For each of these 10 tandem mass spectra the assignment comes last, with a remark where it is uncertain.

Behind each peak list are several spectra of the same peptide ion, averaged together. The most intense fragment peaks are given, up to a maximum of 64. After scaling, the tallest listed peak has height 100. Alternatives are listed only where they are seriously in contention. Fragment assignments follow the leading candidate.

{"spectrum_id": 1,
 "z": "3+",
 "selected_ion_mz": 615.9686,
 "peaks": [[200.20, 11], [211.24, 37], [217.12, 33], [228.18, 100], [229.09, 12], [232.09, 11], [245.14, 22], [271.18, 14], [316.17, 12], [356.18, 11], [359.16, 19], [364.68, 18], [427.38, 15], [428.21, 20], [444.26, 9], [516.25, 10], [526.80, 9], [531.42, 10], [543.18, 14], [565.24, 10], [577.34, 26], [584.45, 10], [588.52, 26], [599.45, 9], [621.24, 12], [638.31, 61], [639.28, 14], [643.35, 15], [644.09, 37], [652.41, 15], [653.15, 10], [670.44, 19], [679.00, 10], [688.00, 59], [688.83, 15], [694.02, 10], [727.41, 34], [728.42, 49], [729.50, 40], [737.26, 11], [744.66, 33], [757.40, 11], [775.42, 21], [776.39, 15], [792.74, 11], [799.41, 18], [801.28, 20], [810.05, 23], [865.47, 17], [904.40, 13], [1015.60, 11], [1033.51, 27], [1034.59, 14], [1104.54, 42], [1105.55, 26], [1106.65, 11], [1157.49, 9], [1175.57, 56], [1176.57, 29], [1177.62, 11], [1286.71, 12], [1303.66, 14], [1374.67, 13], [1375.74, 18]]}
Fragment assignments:
* 428.21 = y5
* 271.18 = y6++
* 638.31 = y7
* 775.42 = y8
* 904.40 = y9
* 1033.51 = y10
* 1104.54 = y11
* 1175.57 = y12
* 588.52 = y12++
* 1303.66 = y13
* 652.41 = y13++
* 1374.67 = y14
* 688.00 = y14++
* 744.66 = y15++
* 810.05 = y16++
* 228.18 = b2
* 359.16 = b3
* 543.18 = b5
* 217.12 = y3-NH3
* 757.40 = y8-H2O
* 679.00 = y14-H2O++
* 200.20 = a2
* 643.35 = a6 or y13-H2O++
* 639.28 = y7 13C
* 1034.59 = y10 13C
* 1105.55 = y11 13C
* 1176.57 = y12 13C
Peptide call: VQMLAQAAEEHPLHGGTG [99%]

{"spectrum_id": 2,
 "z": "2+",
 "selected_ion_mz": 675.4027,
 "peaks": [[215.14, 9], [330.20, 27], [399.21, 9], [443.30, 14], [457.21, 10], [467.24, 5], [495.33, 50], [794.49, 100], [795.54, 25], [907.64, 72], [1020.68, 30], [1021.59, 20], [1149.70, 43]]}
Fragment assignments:
* 495.33 = y5
* 794.49 = y8
* 907.64 = y9
* 1020.68 = y10
* 1149.70 = y11
* 330.20 = b3
* 443.30 = b4
* 795.54 = y8 13C
* 1021.59 = y10 13C
Peptide call: VTELLSLVGL[Label:13C(6)]GDK [90%]

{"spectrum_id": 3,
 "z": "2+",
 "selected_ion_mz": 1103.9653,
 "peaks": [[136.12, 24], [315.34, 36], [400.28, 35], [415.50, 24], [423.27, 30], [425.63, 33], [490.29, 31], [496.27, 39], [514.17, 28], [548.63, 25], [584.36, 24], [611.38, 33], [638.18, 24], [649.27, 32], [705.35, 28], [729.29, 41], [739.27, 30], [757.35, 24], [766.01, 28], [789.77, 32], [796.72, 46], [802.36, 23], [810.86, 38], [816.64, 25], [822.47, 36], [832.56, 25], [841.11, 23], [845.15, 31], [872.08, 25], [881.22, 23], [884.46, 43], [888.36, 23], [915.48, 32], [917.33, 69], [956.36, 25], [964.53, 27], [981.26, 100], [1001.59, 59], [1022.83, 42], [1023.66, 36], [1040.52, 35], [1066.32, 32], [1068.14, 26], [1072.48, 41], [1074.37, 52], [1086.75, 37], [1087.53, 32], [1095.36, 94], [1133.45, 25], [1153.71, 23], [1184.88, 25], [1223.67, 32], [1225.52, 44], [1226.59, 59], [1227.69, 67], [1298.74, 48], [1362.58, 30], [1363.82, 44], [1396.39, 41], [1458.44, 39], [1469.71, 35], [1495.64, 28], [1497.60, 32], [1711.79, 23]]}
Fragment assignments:
* 496.27 = y4
* 611.38 = y5
* 739.27 = y6
* 1226.59 = y11
* 1363.82 = y12
* 841.11 = y15++
* 884.46 = y16++
* 1022.83 = y18++
* 981.26 = b8
* 1711.79 = b15
* 423.27 = b3-NH3
* 1095.36 = parent-H2O++
Peptide call: YLYSMGEHPSTSDQDN[Deamidated]SFK [90%]

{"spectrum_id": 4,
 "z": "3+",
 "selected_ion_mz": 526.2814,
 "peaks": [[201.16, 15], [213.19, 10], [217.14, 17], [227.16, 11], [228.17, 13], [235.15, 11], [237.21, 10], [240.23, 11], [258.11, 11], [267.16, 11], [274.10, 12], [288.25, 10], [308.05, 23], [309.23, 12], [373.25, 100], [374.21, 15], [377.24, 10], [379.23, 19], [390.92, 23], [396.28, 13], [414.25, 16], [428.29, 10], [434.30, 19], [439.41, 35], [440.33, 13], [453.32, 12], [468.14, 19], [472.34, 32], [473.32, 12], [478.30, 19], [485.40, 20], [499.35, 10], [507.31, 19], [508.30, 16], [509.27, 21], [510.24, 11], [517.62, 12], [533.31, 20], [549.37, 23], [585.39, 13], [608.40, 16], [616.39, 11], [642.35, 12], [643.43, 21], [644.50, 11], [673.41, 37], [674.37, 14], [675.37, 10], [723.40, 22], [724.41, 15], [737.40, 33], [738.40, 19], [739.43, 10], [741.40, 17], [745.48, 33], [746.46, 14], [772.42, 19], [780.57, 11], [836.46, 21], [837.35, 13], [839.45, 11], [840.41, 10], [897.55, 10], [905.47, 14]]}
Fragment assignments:
* 379.23 = y3
* 478.30 = y4
* 549.37 = y5
* 737.40 = y7
* 836.46 = y8
* 745.48 = y14++
* 472.34 = b4
* 585.39 = b5
* 642.35 = b6
* 741.40 = b7
* 897.55 = b9
* 673.41 = b13++
* 473.32 = b4 13C
* 738.40 = y7 13C
* 837.35 = y8 13C
Peptide call: SKQQIGVVGMAVM[Oxidation]GR [95%]

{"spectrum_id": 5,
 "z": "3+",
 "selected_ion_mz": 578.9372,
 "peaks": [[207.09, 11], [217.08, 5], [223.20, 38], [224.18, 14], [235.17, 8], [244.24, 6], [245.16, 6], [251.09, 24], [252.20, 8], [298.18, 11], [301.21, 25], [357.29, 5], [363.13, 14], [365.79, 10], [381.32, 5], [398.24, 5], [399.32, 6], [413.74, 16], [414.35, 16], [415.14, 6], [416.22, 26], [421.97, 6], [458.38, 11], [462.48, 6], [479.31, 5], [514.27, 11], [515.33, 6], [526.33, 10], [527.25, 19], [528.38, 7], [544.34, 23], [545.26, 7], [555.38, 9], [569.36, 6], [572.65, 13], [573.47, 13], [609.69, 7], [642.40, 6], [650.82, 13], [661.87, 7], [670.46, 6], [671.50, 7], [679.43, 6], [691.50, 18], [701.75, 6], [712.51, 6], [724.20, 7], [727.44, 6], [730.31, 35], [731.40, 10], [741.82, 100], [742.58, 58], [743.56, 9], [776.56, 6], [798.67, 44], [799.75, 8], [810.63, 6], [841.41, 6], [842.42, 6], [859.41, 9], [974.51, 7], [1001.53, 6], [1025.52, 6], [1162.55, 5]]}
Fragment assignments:
* 244.24 = y2
* 301.21 = y3
* 416.22 = y4
* 544.34 = y5
* 730.31 = y6
* 365.79 = y6++
* 859.41 = y7
* 974.51 = y8
* 1162.55 = y10
* 235.17 = b2
* 363.13 = b3
* 381.32 = b7++
* 398.24 = y4-H2O
* 526.33 = y5-H2O
* 527.25 = y5-NH3
* 841.41 = y7-H2O
* 741.82 = y13-H2O++
* 217.08 = b2-H2O
* 555.38 = b5-H2O
* 642.40 = b6-H2O
* 207.09 = a2
* 528.38 = y5-NH3 13C
* 545.26 = y5 13C
* 731.40 = y6 13C
Peptide call: YAQPLSTDEWQN[Deamidated]GPK [99%]

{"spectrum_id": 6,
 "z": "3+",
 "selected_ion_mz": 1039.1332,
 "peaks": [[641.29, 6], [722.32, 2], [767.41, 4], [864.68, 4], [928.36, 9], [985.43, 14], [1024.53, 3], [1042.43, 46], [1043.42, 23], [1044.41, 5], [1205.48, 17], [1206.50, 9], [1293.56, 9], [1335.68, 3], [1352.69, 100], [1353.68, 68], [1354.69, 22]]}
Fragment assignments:
* 641.29 = y5
* 928.36 = y8
* 985.43 = y9
* 1042.43 = y10
* 1205.48 = y11
* 1024.53 = y10-H2O
* 1043.42 = y10 13C
* 1206.50 = y11 13C
Peptide call: YGKAVGLHYFSKGN[Deamidated]GENSYGGN[Deamidated]GDMTYAR [50%]; alternatively YGKAVGLHYFSKGNGEN[Deamidated]SYGGN[Deamidated]GDMTYAR [5%]
Same sequence; the site is what is uncertain.

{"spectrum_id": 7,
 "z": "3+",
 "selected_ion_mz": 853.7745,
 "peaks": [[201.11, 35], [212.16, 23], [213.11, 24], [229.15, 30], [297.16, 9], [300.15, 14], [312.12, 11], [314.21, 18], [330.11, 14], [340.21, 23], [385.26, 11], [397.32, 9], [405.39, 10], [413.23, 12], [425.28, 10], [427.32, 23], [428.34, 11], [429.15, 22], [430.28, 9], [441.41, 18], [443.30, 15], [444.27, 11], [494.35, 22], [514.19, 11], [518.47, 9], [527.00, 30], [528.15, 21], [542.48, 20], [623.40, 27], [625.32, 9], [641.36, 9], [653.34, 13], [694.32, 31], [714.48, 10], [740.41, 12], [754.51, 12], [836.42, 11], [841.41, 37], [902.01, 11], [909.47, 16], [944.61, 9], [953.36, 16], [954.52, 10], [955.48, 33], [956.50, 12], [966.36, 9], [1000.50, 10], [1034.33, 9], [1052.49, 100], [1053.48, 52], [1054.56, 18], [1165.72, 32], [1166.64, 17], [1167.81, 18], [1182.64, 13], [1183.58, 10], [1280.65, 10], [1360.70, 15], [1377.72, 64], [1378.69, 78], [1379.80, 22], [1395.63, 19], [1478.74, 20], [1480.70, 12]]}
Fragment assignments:
* 494.35 = y4
* 623.40 = y5
* 694.32 = y6
* 841.41 = y7
* 955.48 = y8
* 1052.49 = y9
* 527.00 = y9++
* 1165.72 = y10
* 1280.65 = y11
* 1377.72 = y12
* 1478.74 = y13
* 909.47 = y16++
* 229.15 = b2
* 300.15 = b3
* 429.15 = b4
* 542.48 = b5
* 1182.64 = b11
* 754.51 = b14++
* 201.11 = a2
* 953.36 = y17++ or b9
* 956.50 = y8 13C
* 1053.48 = y9 13C
* 1166.64 = y10 13C
* 1183.58 = b11 13C
Peptide call: VEAEIISPNKTPDLPNFAETFAR [99%]

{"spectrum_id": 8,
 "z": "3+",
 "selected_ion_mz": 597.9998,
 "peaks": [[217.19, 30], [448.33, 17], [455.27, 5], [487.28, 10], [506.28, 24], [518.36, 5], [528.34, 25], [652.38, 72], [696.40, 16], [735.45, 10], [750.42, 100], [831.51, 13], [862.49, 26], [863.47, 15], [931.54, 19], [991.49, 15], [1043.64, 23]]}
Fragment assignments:
* 448.33 = y4
* 652.38 = y6
* 862.49 = y8
* 991.49 = y9
* 1043.64 = b9
* 487.28 = y5-H2O or y9-H2O++
* 863.47 = y8 13C
Peptide call: VKNPGL[Label:13C(6)]WELPFGTTAR [90%]

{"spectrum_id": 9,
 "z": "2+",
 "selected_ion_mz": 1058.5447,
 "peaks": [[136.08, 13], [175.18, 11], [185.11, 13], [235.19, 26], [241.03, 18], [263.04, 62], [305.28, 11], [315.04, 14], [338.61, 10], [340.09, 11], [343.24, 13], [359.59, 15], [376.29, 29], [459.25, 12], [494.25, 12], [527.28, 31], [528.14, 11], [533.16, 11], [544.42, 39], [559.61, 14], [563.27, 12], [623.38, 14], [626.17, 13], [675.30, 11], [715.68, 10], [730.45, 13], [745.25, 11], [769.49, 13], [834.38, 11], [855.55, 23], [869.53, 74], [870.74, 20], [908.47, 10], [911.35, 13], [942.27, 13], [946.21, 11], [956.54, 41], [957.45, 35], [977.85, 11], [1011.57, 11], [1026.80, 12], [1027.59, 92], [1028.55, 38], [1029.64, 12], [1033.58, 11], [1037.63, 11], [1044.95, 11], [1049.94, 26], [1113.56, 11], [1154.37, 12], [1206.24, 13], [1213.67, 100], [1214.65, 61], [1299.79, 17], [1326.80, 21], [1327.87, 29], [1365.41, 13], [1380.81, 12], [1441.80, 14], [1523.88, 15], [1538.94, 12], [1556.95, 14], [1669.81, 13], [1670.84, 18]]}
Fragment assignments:
* 175.18 = y1
* 544.42 = y4
* 869.53 = y7
* 956.54 = y8
* 1027.59 = y9
* 1213.67 = y10
* 1326.80 = y11
* 1441.80 = y12
* 1669.81 = y14
* 263.04 = b2
* 376.29 = b3
* 675.30 = b6
* 527.28 = y4-NH3
* 235.19 = a2
* 528.14 = y4-NH3 13C
* 1028.55 = y9 13C
* 1214.65 = y10 13C
Peptide call: YVIANNN[Deamidated]LWASPLDQQLR [95%]

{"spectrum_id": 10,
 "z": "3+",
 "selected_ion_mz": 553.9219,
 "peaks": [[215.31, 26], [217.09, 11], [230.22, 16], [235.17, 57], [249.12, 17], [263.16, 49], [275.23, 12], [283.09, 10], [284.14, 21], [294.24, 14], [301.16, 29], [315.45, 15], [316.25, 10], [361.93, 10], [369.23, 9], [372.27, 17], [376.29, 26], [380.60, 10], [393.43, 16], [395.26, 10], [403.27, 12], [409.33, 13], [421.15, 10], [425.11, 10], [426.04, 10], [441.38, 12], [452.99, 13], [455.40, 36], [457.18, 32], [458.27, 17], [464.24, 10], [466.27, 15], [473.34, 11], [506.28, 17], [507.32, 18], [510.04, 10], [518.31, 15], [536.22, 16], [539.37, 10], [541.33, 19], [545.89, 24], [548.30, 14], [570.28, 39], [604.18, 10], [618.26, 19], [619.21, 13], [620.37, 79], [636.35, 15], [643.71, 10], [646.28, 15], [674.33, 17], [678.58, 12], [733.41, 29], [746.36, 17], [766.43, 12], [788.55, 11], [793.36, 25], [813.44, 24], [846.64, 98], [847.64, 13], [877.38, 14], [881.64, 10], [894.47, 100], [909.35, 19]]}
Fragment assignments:
* 294.24 = y2
* 457.18 = y3
* 570.28 = y4
* 733.41 = y5
* 877.38 = y7
* 301.16 = b2
* 372.27 = b3
* 473.34 = b4
* 464.24 = b8++
* 545.89 = b9++
* 618.26 = b5-H2O
* 455.40 = b8-H2O++
Peptide call: YHATYFGSYLYM[Oxidation]K [99%]

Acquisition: Species sampled: Escherichia coli. The data were collected using HCD fragmentation. MS2 resolution: low (0.5 m/z tolerance).